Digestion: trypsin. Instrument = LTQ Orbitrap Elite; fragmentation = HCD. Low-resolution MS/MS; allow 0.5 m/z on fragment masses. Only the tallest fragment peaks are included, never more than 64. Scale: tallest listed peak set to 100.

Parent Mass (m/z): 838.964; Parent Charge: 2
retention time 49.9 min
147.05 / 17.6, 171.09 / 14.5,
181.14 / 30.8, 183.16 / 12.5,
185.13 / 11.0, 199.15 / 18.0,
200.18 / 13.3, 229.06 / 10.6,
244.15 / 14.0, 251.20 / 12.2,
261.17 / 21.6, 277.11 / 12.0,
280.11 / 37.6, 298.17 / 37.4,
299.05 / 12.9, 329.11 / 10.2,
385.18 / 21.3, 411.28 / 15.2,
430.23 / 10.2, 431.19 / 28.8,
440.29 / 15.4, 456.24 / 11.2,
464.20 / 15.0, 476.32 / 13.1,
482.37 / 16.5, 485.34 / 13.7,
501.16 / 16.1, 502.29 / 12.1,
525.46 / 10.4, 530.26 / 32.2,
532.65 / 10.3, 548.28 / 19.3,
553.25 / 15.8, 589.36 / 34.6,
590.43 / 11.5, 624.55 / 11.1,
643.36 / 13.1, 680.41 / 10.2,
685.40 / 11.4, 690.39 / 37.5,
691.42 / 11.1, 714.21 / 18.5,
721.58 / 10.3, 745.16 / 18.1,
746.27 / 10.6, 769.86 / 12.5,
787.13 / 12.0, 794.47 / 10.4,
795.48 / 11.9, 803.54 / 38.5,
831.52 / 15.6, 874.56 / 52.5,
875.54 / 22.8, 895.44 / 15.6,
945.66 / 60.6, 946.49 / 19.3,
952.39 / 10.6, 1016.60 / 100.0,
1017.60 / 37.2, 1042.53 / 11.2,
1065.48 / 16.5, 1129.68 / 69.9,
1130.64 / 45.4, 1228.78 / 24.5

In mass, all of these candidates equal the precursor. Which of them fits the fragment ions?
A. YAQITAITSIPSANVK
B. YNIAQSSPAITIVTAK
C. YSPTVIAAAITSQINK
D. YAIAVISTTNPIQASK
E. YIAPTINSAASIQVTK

The answer is C, YSPTVIAAAITSQINK. Number of matched b and y ions: 4 for A, 4 for B, 14 for C, 4 for D and 3 for E.

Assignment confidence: secure
What each peak is: y1 (147.05), y2 (261.17), y4 (502.29), y5 (589.36), y6 (690.39), y8 (874.56), y9 (945.66), y10 (1016.60), y11 (1129.68), y12 (1228.78), y14(2+) (714.21), b2 (251.20), b5 (548.28), y2-NH3 (244.15), y4-NH3 (485.34), b4-H2O (431.19), b5-H2O (530.26), b6-H2O (643.36), y7 or b8 (803.54), y5 iso1 (590.43), y6 iso1 (691.42), y8 iso1 (875.54), y9 iso1 (946.49), y10 iso1 (1017.60), y11 iso1 (1130.64)